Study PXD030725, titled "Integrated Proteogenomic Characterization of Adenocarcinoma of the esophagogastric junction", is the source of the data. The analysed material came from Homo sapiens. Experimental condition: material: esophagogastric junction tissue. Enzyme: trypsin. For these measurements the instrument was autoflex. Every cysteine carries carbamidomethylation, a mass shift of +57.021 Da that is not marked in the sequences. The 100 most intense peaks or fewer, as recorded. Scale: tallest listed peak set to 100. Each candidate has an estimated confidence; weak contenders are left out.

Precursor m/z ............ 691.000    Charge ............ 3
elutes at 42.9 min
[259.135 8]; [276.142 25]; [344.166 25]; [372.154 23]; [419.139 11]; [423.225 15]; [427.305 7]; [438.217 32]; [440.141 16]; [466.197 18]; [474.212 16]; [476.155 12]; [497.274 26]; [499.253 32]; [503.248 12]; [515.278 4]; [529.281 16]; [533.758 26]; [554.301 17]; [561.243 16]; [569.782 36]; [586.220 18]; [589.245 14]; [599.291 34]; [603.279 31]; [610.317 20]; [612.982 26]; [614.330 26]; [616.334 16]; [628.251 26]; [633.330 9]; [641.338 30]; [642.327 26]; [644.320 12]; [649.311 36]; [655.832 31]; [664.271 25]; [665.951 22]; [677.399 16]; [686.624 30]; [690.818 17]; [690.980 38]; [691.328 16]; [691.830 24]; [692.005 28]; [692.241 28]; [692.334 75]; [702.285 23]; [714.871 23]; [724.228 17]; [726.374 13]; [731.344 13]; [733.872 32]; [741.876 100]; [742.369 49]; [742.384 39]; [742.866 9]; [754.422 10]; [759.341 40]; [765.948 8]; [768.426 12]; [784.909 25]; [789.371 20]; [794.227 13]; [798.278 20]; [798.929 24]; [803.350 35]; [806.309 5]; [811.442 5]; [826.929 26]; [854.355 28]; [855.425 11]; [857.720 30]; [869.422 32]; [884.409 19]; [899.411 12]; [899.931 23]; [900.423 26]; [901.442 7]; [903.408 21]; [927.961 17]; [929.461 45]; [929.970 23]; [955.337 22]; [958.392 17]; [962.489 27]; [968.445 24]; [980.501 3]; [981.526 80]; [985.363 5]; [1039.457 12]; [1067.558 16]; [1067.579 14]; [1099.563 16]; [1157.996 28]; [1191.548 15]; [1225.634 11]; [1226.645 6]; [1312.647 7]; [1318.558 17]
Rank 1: SEDSGIGLSASSPELSEHLR, 99%
Calculated mass: 2069.9865 Da | Bonds covered: 11 of 19 | Taxon: Homo sapiens | Measured neutral mass: 2069.978 Da
Annotated peaks:
  741.876 y14(2+)
  759.341 b8
  742.384 y14(2+) 13C
  641.338 y5
  962.489 y8-H2O
  628.251 b7-H2O
  826.929 y16(2+)
  927.961 y18(2+)
  554.301 y4
  1067.558 y9
  589.245 b6
  476.155 b5
  899.411 b10-H2O
  1225.634 y11
  419.139 b4
  754.422 y6
  1312.647 y12
  1226.645 y11 13C
  980.501 y8